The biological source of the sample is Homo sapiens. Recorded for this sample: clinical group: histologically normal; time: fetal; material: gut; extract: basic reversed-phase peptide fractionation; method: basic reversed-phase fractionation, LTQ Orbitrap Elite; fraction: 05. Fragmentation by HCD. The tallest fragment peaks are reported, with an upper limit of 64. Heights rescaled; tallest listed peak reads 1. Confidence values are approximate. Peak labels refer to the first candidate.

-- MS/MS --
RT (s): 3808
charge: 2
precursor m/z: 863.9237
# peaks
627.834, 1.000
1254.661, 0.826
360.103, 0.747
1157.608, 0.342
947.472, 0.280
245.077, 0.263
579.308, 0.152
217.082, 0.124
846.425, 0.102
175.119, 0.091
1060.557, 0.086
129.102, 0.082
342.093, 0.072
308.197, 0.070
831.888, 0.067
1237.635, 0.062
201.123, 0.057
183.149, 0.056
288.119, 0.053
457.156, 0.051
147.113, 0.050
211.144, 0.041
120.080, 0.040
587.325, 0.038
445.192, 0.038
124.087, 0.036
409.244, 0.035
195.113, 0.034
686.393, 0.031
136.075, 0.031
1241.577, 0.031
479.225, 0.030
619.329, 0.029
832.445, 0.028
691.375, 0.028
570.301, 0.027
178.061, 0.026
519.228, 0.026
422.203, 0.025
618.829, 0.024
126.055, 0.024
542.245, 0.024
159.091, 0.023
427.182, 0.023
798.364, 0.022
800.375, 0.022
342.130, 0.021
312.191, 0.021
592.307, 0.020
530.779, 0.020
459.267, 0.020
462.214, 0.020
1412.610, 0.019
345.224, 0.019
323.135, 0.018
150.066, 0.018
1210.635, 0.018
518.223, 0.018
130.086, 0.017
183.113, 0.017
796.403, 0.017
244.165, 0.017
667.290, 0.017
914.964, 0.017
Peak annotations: {"175.119": "y1 +R", "345.224": "y3 +GL", "459.267": "y4 +N", "587.325": "y5 +Q", "686.393": "y6 +V", "846.425": "y7 +C[Carbamidomethyl]", "947.472": "y8 +T", "1060.557": "y9 +I", "530.779": "y9(2+)", "1157.608": "y10 +P", "579.308": "y10(2+)", "1254.661": "y11 +P", "627.834": "y11(2+)", "245.077": "b2 +DE", "360.103": "b3 +D", "667.290": "b6 +IPP", "570.301": "y5-NH3", "1237.635": "y11-NH3", "618.829": "y11-H2O(2+)", "342.093": "b3-H2O", "217.082": "a2", "183.149": "int(IP-CO)", "195.113": "int(PP)", "211.144": "int(IP)", "308.197": "int(IPP)", "312.191": "int(PIT)", "409.244": "int(PPIT)", "619.329": "y11-H2O(2+) isotope"}
First choice: DEDIPPITC[Carbamidomethyl]VQNGLR 0.99
Calculated mass: 1725.8356 Da
Mass error: -1.6 ppm
Backbone bonds with an ion: 12 of 14
Organism: Homo sapiens